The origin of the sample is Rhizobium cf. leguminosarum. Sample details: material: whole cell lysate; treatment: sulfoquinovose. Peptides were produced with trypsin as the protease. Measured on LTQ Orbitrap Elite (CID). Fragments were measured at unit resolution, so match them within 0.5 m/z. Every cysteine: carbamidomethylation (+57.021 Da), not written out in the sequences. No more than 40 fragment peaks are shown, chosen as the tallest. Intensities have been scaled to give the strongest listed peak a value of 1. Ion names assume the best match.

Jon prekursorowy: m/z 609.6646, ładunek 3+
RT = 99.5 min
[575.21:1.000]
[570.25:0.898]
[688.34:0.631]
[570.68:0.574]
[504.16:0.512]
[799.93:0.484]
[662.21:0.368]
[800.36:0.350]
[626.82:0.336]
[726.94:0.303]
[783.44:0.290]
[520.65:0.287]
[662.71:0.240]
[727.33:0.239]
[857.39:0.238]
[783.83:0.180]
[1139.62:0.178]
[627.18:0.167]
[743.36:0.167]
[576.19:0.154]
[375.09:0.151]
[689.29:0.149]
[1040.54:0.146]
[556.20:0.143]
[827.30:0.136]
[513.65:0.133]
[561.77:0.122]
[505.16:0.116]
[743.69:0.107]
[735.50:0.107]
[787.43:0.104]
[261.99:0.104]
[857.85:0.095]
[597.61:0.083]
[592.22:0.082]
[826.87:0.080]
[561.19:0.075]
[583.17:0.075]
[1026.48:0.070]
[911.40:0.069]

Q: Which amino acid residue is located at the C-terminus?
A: That is arginine (R).

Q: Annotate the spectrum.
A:
- y2, 261.99
- y3, 375.09
- y4, 504.16
- y4 13C, 505.16
- b9(2+), 520.65
- b10-18(2+), 561.19
- b10(2+), 570.25
- y5, 575.21
- y5 13C, 576.19
- b11(2+), 626.82
- b12(2+), 662.21
- y6, 688.34
- y6 13C, 689.29
- b13(2+), 726.94
- y13(2+), 743.36
- b14(2+), 783.44
- y7, 787.43
- y14(2+), 799.93
- b15(2+), 827.30
- y15(2+), 857.39
- b8, 911.40
- b9, 1040.54
- b10, 1139.62

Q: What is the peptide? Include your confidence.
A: IDLNRPMAEVLAELSR, probability 99%

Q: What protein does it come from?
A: Fumarate hydratase class I (A4U53_07600, A0A179BBY6, Rhizobium leguminosarum), residues 355 to 370; the same sequence is also encoded elsewhere (other genes: 13).

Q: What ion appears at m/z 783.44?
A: The peak at m/z 783.44 is b14(2+): the first 14 residues (IDLNRPMAEVLAEL), charge 2+.